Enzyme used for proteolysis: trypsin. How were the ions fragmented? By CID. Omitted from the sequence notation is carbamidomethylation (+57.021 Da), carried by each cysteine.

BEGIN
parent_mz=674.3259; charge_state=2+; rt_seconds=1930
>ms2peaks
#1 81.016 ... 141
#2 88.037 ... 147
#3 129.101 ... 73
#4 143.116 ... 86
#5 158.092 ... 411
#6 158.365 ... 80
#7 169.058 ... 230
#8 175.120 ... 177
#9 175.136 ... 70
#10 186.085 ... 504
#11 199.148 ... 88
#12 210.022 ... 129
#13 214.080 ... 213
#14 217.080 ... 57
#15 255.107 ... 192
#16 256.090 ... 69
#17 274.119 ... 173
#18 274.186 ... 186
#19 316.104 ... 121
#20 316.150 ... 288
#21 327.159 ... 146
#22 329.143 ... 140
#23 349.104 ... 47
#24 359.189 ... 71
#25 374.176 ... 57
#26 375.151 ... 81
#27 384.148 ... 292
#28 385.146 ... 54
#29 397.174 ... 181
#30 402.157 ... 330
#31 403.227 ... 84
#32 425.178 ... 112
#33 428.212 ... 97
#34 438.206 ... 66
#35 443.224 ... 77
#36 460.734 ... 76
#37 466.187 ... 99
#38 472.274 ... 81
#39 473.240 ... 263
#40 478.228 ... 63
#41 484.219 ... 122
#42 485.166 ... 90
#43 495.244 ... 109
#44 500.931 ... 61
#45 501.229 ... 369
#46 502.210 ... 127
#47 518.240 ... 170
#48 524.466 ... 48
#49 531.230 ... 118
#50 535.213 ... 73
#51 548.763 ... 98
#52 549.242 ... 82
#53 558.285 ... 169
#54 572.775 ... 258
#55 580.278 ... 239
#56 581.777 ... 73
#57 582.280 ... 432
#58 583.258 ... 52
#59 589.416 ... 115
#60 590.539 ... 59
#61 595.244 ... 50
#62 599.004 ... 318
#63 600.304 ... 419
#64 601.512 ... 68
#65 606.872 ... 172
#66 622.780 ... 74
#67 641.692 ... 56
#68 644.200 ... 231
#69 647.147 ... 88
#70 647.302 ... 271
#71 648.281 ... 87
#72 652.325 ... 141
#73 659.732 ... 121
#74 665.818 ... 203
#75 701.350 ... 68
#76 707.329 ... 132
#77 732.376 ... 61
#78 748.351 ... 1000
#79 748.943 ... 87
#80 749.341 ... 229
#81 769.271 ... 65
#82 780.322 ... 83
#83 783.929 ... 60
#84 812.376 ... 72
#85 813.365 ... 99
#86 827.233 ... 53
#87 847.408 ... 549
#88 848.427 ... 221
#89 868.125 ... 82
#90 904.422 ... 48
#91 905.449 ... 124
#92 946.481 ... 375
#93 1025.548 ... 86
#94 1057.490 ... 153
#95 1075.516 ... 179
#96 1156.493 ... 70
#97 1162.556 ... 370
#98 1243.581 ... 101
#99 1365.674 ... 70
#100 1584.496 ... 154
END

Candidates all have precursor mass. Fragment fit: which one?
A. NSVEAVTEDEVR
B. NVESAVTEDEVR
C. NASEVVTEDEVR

It's C: NASEVVTEDEVR. Totals of matched b and y ions: 9 for A, 9 for B and 15 for C.

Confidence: very strong
Peak labels:
a2: 158.092
b2-NH3: 169.058
y1: 175.120
b2: 186.085
internal SE: 217.080
b3-H2O: 255.107
b3-NH3: 256.090
y2: 274.186
internal SEV: 316.150
b4-H2O: 384.148
b4: 402.157
y3: 403.227
b5: 501.229
y10-H2O^2: 572.775
y10^2: 581.777
b6-H2O: 582.280
b6: 600.304
y5: 647.302
p-NH3^2: 665.818
b7: 701.350
y6: 748.351
b8-H2O: 812.376
b8-NH3: 813.365
y7: 847.408
y8: 946.481
y9: 1075.516
b11-NH3: 1156.493
y10: 1162.556